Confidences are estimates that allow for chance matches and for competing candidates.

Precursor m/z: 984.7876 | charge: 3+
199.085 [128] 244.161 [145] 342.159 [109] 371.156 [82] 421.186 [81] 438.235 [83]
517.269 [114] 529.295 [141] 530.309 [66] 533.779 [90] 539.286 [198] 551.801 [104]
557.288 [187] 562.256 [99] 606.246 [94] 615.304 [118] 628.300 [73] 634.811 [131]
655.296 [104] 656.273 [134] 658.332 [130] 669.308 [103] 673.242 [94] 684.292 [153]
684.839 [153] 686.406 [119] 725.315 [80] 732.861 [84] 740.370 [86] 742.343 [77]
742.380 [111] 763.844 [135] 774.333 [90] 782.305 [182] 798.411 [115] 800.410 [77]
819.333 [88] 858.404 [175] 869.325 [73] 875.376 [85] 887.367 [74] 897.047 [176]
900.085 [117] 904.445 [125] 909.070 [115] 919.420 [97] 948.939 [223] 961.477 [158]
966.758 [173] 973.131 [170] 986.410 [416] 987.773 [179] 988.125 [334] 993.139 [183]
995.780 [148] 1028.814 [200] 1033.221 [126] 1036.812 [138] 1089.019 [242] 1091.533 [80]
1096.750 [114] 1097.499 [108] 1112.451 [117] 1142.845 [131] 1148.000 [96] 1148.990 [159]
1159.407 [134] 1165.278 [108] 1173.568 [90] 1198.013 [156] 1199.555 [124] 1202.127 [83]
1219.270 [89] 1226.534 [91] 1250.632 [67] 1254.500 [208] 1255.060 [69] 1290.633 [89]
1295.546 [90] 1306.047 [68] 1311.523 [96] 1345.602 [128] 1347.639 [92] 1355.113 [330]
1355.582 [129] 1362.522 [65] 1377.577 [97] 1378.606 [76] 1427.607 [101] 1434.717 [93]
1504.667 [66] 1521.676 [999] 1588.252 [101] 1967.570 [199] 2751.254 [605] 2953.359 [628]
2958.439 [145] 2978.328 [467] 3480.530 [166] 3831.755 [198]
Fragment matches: {"244.161": "y2+", "740.370": "y6+", "562.256": "y9++", "655.296": "y11++", "1521.676": "y13+", "1148.000": "y22++", "1255.060": "y24++", "557.288": "b6+", "658.332": "b7+", "1355.113": "b27++", "342.159": "y3-NH3+", "1504.667": "y13-NH3+", "539.286": "b6-H2O+", "798.411": "b9-H2O+", "529.295": "a6+"}
Hits:
- TTGPSLTGTSGPPGGYPN[Deamidated]GEGYYLHMDPK, medium

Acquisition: organism=Mus musculus. Sample details: material: sperm from caudal epididymis; time: 8 weeks old; multiplexed genotypes: Tmem232 knockout and wild type. Proteolytic enzyme: trypsin. The peptides were measured on timsTOF Pro. Charge deconvolution was applied to those fragments whose charge was readable.